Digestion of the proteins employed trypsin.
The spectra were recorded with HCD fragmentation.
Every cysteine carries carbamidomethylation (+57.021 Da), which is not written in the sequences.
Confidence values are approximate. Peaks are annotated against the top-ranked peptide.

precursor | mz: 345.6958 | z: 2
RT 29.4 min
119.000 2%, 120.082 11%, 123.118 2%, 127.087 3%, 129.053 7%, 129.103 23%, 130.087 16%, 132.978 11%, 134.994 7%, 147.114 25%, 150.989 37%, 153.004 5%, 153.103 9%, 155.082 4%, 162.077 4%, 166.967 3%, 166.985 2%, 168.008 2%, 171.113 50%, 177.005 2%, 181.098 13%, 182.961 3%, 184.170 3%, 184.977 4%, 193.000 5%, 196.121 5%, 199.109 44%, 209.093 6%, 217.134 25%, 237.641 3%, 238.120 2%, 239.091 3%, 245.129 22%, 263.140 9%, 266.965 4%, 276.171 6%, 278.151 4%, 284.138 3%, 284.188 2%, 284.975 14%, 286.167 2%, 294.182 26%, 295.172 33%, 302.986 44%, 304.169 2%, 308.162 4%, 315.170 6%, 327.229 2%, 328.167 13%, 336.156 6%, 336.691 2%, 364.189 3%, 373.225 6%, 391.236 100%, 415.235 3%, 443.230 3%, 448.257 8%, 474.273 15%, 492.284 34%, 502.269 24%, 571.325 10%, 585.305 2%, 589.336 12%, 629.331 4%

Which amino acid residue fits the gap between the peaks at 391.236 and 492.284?
The spacing of 101.048 matches threonine (T), whose residue mass is 101.048.

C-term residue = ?
Lysine, written K.

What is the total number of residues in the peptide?
Number of residues: 6.

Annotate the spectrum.
147.114 y1 +K
294.182 y2 +F
391.236 y3 +P
492.284 y4 +T
589.336 y5 +P
295.172 y5++
199.109 b2 +TP
129.103 y1-H2O
130.087 y1-NH3
276.171 y2-H2O
373.225 y3-H2O
474.273 y4-H2O
237.641 y4-H2O++
571.325 y5-H2O
286.167 y5-H2O++
181.098 b2-H2O
171.113 a2
336.691 prec-H2O++
217.134 internal-PF-CO
245.129 internal-PF
443.230 internal-PTPF
120.082 immonium F

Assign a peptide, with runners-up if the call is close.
{"TPTPFK": "99%"}